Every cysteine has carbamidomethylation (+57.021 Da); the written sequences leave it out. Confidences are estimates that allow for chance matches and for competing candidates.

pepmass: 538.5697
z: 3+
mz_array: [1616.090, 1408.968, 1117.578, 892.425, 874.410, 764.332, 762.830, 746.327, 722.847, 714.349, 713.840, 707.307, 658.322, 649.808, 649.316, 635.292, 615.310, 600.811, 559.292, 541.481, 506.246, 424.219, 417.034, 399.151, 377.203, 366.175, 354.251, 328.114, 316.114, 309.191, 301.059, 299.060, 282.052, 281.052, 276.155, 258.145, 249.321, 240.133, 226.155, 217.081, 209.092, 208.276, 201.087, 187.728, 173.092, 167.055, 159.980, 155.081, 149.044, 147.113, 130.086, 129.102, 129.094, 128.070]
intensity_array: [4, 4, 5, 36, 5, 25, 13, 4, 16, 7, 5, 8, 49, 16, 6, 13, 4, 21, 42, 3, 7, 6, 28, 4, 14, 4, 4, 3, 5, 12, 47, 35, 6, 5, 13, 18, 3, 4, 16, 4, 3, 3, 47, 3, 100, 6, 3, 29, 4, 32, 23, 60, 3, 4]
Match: AEDT[Phospho]PKKEEETEK
Confidence in the match: secure, 99%
Mods: phosphorylation on T4
Molecular formula: C63H105N16O31P
Monoisotopic mass: 1612.6869 Da
Precursor mass error: +0.2 ppm
Intensity explained: 69%
Cleavages seen: 10 of 12
Explained peaks: 147.113 = y1; 276.155 = y2; 377.203 = y3; 506.246 = y4; 635.292 = y5; 764.332 = y6; 892.425 = y7; 1117.578 = y9; 559.292 = y9^2; 707.307 = y11^2; 201.087 = b2; 316.114 = b3; 129.102 = y1-H2O; 130.086 = y1-NH3; 258.145 = y2-H2O; 746.327 = y6-H2O; 874.410 = y7-H2O; 600.811 = y10-H3PO4^2; 658.322 = y11-H3PO4^2; 722.847 = y12-H3PO4^2; 762.830 = y12-H2O^2; 399.151 = b4-H3PO4; 173.092 = a2; 226.155 = internal PK; 354.251 = internal PKK

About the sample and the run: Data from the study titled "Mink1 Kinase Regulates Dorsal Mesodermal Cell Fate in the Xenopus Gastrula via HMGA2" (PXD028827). The sample derives from Xenopus tropicalis. Experimental condition: material: whole embryo lysate, soluble fraction; genotype: mink1 crispant; treatment: Cas9 with mink1 sgRNA injection; time: stage 12. Tandem mass spectra were obtained on LTQ Orbitrap Elite.